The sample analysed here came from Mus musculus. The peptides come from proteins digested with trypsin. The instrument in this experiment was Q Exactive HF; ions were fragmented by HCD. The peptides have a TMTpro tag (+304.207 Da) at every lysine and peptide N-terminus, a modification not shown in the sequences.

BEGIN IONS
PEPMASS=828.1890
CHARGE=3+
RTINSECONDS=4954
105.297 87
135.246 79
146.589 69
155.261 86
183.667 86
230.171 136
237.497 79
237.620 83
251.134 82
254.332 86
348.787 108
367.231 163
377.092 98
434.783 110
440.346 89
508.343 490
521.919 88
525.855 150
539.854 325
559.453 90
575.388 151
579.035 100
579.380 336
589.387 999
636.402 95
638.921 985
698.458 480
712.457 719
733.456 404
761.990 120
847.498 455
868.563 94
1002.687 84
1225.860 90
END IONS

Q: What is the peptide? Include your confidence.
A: MKPLVVFVLGGPGAGK (very strong)

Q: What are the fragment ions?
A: 508.343 (y2), 579.380 (y3), 636.402 (y4), 733.456 (y5), 367.231 (y5^2), 847.498 (y7), 868.563 (b2), 434.783 (b2^2), 539.854 (b4^2), 589.387 (b5^2), 638.921 (b6^2), 712.457 (b7^2), 761.990 (b8^2)